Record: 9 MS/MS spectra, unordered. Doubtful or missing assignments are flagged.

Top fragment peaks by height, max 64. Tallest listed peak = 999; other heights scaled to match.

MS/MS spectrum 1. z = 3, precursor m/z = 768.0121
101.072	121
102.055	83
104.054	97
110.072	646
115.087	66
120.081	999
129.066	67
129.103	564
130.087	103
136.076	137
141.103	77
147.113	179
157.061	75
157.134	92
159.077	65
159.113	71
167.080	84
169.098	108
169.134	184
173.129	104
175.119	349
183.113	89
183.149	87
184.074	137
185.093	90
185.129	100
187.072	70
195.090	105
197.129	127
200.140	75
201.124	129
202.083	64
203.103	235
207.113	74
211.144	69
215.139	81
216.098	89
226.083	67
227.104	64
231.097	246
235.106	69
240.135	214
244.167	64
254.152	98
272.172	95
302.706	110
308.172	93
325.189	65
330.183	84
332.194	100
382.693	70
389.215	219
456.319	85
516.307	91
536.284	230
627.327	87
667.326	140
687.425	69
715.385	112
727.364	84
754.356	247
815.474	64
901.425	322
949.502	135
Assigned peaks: no ion series assigned
Peptide call: not identified

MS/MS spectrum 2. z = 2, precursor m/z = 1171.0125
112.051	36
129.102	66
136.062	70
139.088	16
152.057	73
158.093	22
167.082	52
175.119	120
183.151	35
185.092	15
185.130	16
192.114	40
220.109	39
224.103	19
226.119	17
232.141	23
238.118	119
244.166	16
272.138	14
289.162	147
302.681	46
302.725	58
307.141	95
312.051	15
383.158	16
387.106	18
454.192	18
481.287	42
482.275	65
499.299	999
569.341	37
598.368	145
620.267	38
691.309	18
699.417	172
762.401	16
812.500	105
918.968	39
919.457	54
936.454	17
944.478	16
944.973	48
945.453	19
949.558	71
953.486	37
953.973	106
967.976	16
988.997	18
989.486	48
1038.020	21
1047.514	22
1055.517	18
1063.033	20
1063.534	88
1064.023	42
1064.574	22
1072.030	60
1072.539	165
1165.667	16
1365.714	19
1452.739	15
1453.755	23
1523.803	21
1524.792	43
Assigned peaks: no ion series assigned
Peptide call: no peptide assigned

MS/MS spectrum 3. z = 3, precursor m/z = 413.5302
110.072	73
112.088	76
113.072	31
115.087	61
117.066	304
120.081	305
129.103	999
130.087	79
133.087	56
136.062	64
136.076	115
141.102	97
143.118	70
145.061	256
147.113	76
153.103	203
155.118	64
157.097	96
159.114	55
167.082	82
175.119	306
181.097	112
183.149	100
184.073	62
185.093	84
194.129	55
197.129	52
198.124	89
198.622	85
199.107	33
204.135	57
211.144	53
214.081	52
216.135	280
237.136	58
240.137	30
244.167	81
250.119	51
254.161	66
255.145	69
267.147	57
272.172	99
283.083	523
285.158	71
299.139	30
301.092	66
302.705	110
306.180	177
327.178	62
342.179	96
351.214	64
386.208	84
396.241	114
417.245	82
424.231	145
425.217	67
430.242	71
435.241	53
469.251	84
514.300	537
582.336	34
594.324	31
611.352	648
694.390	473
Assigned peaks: 417.245 is y3, 514.300 is y4, 611.352 is y5, 306.180 is y5 2+, 145.061 is b2, 594.324 is y5-NH3, 694.390 is y6-H3PO4, 214.081 is b3-H2O, 117.066 is a2, 351.214 is internal PPR, 112.088 is Imm-R-NH3
Peptide call: SGSSKT(ph)PPRIE
Confidence: likely, 75%
Runners-up: SGS(ph)SKTPPRIE (long shot, 15%); SGSS(ph)KTPPRIE (long shot, 10%)
These differ only in where the modification sits.

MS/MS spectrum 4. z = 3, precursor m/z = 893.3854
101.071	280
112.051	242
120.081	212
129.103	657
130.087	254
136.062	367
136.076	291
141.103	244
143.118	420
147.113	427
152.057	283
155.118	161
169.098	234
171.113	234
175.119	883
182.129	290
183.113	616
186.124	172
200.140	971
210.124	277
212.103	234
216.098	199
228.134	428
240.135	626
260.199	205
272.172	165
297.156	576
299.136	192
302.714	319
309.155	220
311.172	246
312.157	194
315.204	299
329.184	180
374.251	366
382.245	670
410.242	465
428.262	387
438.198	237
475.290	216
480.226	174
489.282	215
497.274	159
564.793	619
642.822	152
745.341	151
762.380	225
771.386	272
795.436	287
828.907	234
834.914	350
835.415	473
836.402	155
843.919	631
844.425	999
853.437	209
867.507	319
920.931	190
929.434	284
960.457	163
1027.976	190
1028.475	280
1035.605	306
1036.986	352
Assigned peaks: 175.119 is y1, 374.251 is y3, 489.282 is y4, 564.793 is y10 2+, 171.113 is b2, 642.822 is y12-H3PO4 2+, 771.386 is y15-H3PO4 2+, 828.907 is y16-H3PO4 2+, 929.434 is y18-H3PO4 2+, 1036.986 is y20-H3PO4 2+, 240.135 is b3-H3PO4, 297.156 is b4-H3PO4, 410.242 is b5-H3PO4, 497.274 is b6-H3PO4, 143.118 is a2, 311.172 is internal LSQ-H2O, 329.184 is internal LSQ, 101.071 is Imm-Q
Peptide call: GLS(ph)GLSQSNDASVSS(ph)PAAERDDAKR
Confidence: likely, 65%
Runners-up: GLS(ph)GLSQSNDASVS(ph)SPAAERDDAKR (long shot, 25%); GLS(ph)GLSQSNDAS(ph)VSSPAAERDDAKR (long shot, 5%)
These differ only in where the modification sits.

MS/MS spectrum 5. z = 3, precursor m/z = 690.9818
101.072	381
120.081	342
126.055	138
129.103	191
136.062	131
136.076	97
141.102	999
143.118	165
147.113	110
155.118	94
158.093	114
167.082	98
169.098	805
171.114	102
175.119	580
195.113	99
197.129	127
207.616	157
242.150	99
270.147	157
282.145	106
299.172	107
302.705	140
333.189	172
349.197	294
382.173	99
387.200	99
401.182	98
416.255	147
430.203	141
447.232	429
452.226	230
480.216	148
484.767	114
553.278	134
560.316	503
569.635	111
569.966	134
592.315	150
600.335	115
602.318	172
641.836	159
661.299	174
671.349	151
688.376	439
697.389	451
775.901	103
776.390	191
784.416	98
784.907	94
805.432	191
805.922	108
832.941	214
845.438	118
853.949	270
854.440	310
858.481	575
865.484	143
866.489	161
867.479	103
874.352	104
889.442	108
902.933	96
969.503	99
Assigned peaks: 175.119 is y1, 333.189 is y3, 447.232 is y4, 560.316 is y5, 688.376 is y6, 858.481 is y8, 158.093 is y1-NH3, 430.203 is y4-NH3, 671.349 is y6-NH3, 484.767 is y9-H2O 2+, 382.173 is b5-H3PO4, 592.315 is b7-H3PO4, 299.172 is internal IQG, 101.072 is Imm-Q
Peptide call: TGPGS(ph)PLDS(ph)IQGLQLNGTR
Confidence: very likely, 90%
Runners-up: T(ph)GPGSPLDS(ph)IQGLQLNGTR (long shot, 5%)
These differ only in where the modification sits.
Modifications: phosphorylation on S5 and phosphorylation on S9
Bonds covered: 6 of 18

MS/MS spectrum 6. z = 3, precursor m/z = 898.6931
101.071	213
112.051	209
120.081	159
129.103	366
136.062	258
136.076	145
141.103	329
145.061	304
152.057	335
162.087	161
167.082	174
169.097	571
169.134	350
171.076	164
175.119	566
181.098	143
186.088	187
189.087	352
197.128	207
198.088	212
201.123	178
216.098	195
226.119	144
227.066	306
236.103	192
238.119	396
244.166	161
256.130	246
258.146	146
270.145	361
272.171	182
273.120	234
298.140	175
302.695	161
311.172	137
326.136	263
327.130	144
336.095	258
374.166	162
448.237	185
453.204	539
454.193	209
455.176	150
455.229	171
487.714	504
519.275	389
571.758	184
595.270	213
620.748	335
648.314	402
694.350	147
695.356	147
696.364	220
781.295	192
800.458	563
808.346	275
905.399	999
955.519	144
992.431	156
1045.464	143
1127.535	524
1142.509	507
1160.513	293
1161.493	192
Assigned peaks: no ion series assigned
Peptide call: unassigned

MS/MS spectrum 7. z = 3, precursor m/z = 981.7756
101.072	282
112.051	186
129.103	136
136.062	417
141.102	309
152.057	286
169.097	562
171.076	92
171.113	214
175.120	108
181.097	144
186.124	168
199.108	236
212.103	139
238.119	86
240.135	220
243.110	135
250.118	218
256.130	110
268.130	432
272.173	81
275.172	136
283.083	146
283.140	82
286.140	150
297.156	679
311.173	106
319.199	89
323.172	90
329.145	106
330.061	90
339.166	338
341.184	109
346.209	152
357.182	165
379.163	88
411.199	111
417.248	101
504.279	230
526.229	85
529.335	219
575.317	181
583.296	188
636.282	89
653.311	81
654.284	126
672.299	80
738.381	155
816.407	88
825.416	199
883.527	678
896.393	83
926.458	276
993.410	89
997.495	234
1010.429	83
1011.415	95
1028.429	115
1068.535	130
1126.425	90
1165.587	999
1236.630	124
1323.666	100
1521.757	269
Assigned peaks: 275.172 is y3, 346.209 is y4, 417.248 is y5, 504.279 is y6, 575.317 is y7, 738.381 is y8, 825.416 is y9, 926.458 is y10, 997.495 is y11, 1068.535 is y12, 1165.587 is y13, 583.296 is y13 2+, 1236.630 is y14, 1323.666 is y15, 1521.757 is y17, 1126.425 is b10, 129.103 is y1-H2O, 816.407 is y18-H2O 2+, 171.076 is b2-H3PO4, 329.145 is b4-H3PO4, 672.299 is b7-H3PO4, 238.119 is internal SAP-H2O, 240.135 is internal APA, 256.130 is internal SAP, 268.130 is internal PTS-H2O, 283.140 is internal NPA, 286.140 is internal PTS, 297.156 is internal PAQ, 311.173 is internal APAA, 341.184 is internal PAAT, 357.182 is internal PTSA, 411.199 is internal QNPA, 101.072 is Imm-Q
Peptide call: TS(ph)SASQQNQNPAQPTSAPAATSYASAAGAK
Confidence: long shot, 35%
Runners-up: TSSAS(ph)QQNQNPAQPTSAPAATSYASAAGAK (long shot, 30%); TSS(ph)ASQQNQNPAQPTSAPAATSYASAAGAK (long shot, 20%); T(ph)SSASQQNQNPAQPTSAPAATSYASAAGAK (long shot, 10%)
These differ only in where the modification sits.

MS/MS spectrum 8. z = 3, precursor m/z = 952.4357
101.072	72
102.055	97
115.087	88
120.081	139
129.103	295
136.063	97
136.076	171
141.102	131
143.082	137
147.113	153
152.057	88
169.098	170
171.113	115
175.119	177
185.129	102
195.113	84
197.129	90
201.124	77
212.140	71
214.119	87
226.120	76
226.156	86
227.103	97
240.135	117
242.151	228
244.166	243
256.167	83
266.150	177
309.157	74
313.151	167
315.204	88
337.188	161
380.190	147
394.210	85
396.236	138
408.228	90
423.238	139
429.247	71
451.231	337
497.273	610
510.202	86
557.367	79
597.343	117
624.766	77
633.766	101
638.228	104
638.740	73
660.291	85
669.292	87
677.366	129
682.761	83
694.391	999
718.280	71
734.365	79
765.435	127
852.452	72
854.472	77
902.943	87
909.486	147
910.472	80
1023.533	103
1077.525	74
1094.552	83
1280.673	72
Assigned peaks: no ion series assigned
Peptide call: unassigned

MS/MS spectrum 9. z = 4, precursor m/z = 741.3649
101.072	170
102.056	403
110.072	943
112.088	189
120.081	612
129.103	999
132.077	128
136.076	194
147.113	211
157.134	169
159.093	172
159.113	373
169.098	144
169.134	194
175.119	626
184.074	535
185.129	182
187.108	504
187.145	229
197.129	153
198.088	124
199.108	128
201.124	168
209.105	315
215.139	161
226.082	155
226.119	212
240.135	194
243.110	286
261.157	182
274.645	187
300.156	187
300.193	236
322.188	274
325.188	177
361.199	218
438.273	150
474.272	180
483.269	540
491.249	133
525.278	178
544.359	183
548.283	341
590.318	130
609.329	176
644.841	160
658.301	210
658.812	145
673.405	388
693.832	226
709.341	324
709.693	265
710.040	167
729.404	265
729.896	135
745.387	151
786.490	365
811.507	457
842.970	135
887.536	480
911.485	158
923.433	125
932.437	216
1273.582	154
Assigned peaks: no ion series assigned
Peptide call: unidentified

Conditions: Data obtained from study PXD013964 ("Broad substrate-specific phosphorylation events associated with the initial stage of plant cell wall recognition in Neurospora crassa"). Organism(s): Neurospora crassa. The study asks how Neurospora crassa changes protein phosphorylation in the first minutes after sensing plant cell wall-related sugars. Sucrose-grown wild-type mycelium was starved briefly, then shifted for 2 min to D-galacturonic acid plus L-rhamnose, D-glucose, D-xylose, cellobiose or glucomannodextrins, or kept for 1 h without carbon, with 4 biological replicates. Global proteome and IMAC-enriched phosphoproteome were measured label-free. Acquisition instrument: Q Exactive.